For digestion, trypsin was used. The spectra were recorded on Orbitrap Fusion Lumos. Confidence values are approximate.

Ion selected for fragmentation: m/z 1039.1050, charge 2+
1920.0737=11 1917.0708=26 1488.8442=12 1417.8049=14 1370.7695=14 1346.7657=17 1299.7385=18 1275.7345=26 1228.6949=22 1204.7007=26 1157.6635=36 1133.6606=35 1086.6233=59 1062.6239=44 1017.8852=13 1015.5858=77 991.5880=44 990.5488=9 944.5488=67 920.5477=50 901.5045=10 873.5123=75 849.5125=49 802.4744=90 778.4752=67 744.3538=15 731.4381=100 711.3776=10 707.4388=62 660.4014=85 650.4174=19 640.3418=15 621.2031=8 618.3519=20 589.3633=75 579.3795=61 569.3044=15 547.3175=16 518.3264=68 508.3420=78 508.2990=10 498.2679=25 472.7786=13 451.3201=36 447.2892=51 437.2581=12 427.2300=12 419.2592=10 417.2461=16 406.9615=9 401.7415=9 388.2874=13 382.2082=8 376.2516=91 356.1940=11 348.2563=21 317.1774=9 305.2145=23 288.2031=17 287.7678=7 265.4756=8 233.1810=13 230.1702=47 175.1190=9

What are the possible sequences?
(+304.21)-AAAAAAAAAAAAAAAGAAGK(+304.21) (0.99)

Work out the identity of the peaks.
intact tag 305.21, a1 348.26, b1 376.25, b2 447.29, y1 451.32, y2 508.34, b3 518.33, y3 579.38, b4 589.36, y4 650.42, b5 660.40, y5 707.44, b6 731.44, y6 778.48, b7 802.47, y7 849.51, b8 873.51, y8 920.55, b9 944.55, y9 991.59, b10 1015.59, y10 1062.62, b11 1086.62, y11 1133.66, b12 1157.66, y12 1204.70, b13 1228.69, y13 1275.73, b14 1299.74, y14 1346.77, b15 1370.77, y15 1417.80, y16 1488.84

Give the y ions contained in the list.
y1, y2, y3, y4, y5, y6, y7, y8, y9, y10, y11, y12, y13, y14, y15 and y16.

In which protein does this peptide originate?
Solute carrier family 12 member 2 (Slc12a2, P55012), residues 90 to 109.

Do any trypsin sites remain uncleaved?
No.